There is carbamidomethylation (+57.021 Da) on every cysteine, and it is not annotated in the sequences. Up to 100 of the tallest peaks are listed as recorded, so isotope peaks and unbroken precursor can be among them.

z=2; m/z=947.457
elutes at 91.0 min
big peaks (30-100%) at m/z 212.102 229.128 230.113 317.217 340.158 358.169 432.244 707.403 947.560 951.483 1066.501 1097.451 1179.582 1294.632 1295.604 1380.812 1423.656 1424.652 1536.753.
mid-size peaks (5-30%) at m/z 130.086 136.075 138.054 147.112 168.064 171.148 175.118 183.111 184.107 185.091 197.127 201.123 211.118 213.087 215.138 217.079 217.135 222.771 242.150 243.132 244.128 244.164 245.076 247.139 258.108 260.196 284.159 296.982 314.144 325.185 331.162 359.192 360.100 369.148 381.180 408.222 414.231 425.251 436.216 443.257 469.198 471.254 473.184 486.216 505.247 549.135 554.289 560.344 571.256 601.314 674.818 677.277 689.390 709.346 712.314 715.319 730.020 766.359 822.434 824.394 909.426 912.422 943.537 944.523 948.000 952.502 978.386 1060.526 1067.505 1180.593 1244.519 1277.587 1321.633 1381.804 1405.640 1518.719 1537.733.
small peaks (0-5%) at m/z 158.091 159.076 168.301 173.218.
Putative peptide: AGTQIEDIDEDFKN(deam)GLK [99%]
Modified residues: deamidation on N14
Chemical formula: C81H128N20O32
Share of listed intensity explained: 60%
From protein: F-actin cross-linking protein (MEDL_7186, A0A8S3Q5J1)
Species: Mytilus edulis
Measured neutral mass: 1892.899 Da
Explained peaks: 147.112 is y1 | 260.196 is y2 | 317.217 is y3 | 432.244 is y4 | 560.344 is y5 | 707.403 is y6 | 822.434 is y7 | 951.483 is y8 | 1066.501 is y9 | 1179.582 is y10 | 1294.632 is y11 | 1423.656 is y12 | 1536.753 is y13 | 230.113 is b3 | 358.169 is b4 | 471.254 is b5 | 715.319 is b7 | 130.086 is y1-NH3 | 414.231 is y4-H2O | 1277.587 is y11-NH3 | 1405.640 is y12-H2O | 1518.719 is y13-H2O | 824.394 is y14-NH3++ | 212.102 is b3-H2O | 340.158 is b4-H2O | 443.257 is a5 | 159.076 is internal GT | 215.138 is internal IE-CO | 217.079 is internal ED-CO | 242.150 is internal QI | 243.132 is internal IE | 244.128 is internal KN(deam) | 245.076 is internal ED | 360.100 is internal DED | 473.184 is internal EDID | 486.216 is internal QIED | 1067.505 is y9 M+1 | 1180.593 is y10 M+1 | 1424.652 is y12 M+1

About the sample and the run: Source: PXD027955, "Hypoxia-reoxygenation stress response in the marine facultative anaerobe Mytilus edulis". Origin (species): Mytilus edulis. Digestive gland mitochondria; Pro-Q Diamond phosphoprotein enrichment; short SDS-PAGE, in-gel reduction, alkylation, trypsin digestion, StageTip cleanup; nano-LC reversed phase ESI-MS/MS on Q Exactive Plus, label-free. Sample details: material: digestive gland mitochondria; extract: phosphoprotein enrichment; treatment: hypoxia-reoxygenation (10 min anoxia, 15 min reoxygenation). The sample was digested using trypsin.